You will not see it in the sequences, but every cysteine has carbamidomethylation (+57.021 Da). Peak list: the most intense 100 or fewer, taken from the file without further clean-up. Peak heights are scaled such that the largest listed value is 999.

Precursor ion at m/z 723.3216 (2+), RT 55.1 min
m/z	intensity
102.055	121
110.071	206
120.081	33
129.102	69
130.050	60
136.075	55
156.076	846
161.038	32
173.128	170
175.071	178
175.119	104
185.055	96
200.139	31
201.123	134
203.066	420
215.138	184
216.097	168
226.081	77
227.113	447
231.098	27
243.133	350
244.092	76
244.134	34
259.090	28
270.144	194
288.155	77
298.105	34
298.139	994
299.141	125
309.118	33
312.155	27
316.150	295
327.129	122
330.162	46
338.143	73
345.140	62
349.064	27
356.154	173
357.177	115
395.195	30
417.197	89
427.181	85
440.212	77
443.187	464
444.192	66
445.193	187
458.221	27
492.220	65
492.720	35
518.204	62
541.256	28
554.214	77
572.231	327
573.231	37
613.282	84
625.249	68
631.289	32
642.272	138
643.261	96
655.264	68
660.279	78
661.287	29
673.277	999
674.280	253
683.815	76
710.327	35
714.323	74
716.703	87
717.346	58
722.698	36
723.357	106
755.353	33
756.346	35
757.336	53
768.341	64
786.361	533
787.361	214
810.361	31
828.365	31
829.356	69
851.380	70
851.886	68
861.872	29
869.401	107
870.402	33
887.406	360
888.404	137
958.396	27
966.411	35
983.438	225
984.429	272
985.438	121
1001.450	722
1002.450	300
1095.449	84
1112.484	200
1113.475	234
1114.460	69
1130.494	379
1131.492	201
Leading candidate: DSLENTLTESEAH
Confidence: firm, 99%
Elemental formula: C58H92N16O27 | Precursor mass error: -2.2 ppm | Share of listed intensity explained: 87% | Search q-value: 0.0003 | Source protein: Keratin, type I cuticular Ha4 (KRT34, O76011) | Protein positions: 294-306 | Species: Homo sapiens | Neutral mass: 1444.629 Da | Residues whose order the peaks leave open: D1-S2
Fragment annotation:
| m/z | ion |
|---|---|
| 673.277 | y6 |
| 298.139 | b3-H2O |
| 156.076 | y1 |
| 1001.450 | y9 |
| 786.361 | y7 |
| 443.187 | y4 |
| 227.113 | y2 |
| 203.066 | b2 |
| 1130.494 | y10 |
| 887.406 | y8 |
| 243.133 | int LE |
| 572.231 | y5 |
| 1002.450 | y9 iso1 |
| 316.150 | b3 |
| 984.429 | y9-NH3 |
| 674.280 | y6 iso1 |
| 1113.475 | y10-NH3 |
| 983.438 | y9-H2O |
| 787.361 | y7 iso1 |
| 110.071 | H immonium |
| 1131.492 | y10 iso1 |
| 1112.484 | y10-H2O |
| 445.193 | b4 |
| 215.138 | int TL |
| 175.071 | a2 |
| 356.154 | y3 |
| 173.128 | int SL-CO |
| 216.097 | int NT |
| 642.272 | b6-H2O |
| 888.404 | y8 iso1 |
| 201.123 | int SL |
| 299.141 | b3-H2O iso1 |
| 327.129 | int ENT-H2O |
| 985.438 | y9-NH3 iso1 |
| 102.055 | E immonium |
| 357.177 | int LEN |
| 869.401 | y8-H2O |
| 185.055 | b2-H2O |
| 643.261 | b6-NH3 |
| 417.197 | a4 |
| 427.181 | b4-H2O |
| 613.282 | y11-H2O²⁺ |
| 660.279 | b6 |
| 288.155 | a3 |
| 226.081 | int EN-H2O |
| 554.214 | y5-H2O |
| 244.092 | int EN |
| 714.323 | p-H2O²⁺ |
| 338.143 | y3-H2O |
| 655.264 | y6-H2O |
| 444.192 | y4 iso1 |
| 492.220 | y9-H2O²⁺ |
| 345.140 | int ENT |
| 330.162 | int SLE |
| 573.231 | y5 iso1 |
| 492.720 | y9-H2O²⁺ iso1 |
| 756.346 | b7-NH3 |
| 244.134 | int LE iso1 |
| 870.402 | y8-H2O iso1 |
| 755.353 | b7-H2O |
| 661.287 | b6 iso1 |
| 231.098 | int TE |
| 458.221 | int LENT |
| 312.155 | int SLE-H2O |

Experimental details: The origin of the sample is Homo sapiens. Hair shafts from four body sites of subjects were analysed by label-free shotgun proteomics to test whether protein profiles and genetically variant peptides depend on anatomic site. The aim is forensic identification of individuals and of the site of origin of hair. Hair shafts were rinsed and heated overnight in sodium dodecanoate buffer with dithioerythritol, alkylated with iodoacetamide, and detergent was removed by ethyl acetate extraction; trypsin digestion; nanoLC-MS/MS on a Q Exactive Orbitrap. Enzymatic digestion was performed using trypsin. Instrument and fragmentation method: Q Exactive, HCD.